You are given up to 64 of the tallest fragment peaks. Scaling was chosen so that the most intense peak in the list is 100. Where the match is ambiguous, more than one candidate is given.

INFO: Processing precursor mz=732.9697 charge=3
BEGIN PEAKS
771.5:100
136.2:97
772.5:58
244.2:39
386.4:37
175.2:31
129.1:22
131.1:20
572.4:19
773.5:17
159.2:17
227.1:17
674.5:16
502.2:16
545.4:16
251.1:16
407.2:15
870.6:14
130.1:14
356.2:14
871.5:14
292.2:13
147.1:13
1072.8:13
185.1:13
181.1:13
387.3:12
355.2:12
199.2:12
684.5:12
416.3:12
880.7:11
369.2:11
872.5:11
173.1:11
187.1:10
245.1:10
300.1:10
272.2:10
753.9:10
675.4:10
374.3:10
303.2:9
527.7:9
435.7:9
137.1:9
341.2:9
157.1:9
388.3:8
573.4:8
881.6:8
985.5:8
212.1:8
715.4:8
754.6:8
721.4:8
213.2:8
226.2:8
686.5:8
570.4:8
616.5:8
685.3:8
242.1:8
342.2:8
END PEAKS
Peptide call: SAYQDYDSDS(+79.97)DVPEELKR
Confidence in the match: 0.50
Close rivals: SAYQDYDS(+79.97)DSDVPEELKR (confidence 0.40)
Source protein: Syndetin (Vps50, Q8CI71)
Protein positions: 552-569
Taxon: Mus musculus
Matched peaks for the first candidate:
BEGIN PEAKS
771.5:100 "y(6)"
136.2:97 "Imm-Y"
772.5:58 "y(6) 13C"
244.2:39 "unassigned"
386.4:37 "y(6)(2+)"
175.2:31 "y(1)"
129.1:22 "unassigned"
131.1:20 "a(2)"
572.4:19 "unassigned"
773.5:17 "unassigned"
159.2:17 "b(2)"
227.1:17 "unassigned"
674.5:16 "y(5)"
502.2:16 "unassigned"
545.4:16 "y(4)"
251.1:16 "unassigned"
407.2:15 "unassigned"
870.6:14 "y(7)"
130.1:14 "unassigned"
356.2:14 "unassigned"
871.5:14 "unassigned"
292.2:13 "unassigned"
147.1:13 "unassigned"
1072.8:13 "unassigned"
185.1:13 "unassigned"
181.1:13 "unassigned"
387.3:12 "unassigned"
355.2:12 "unassigned"
199.2:12 "unassigned"
684.5:12 "unassigned"
416.3:12 "y(3)"
880.7:11 "unassigned"
369.2:11 "unassigned"
872.5:11 "unassigned"
173.1:11 "unassigned"
187.1:10 "unassigned"
245.1:10 "unassigned"
300.1:10 "unassigned"
272.2:10 "unassigned"
753.9:10 "unassigned"
675.4:10 "y(5) 13C"
374.3:10 "unassigned"
303.2:9 "y(2)"
527.7:9 "unassigned"
435.7:9 "unassigned"
137.1:9 "unassigned"
341.2:9 "unassigned"
157.1:9 "y(1)-H2O"
388.3:8 "unassigned"
573.4:8 "unassigned"
881.6:8 "unassigned"
985.5:8 "y(8)"
212.1:8 "unassigned"
715.4:8 "unassigned"
754.6:8 "unassigned"
721.4:8 "unassigned"
213.2:8 "unassigned"
226.2:8 "unassigned"
686.5:8 "y(12)-H3PO4(2+)"
570.4:8 "unassigned"
616.5:8 "unassigned"
685.3:8 "unassigned"
242.1:8 "unassigned"
342.2:8 "unassigned"
END PEAKS

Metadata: The specimen is from Mus musculus. MS/MS acquired on Orbitrap Fusion Lumos. Expect fragment mass errors of up to 0.5 m/z.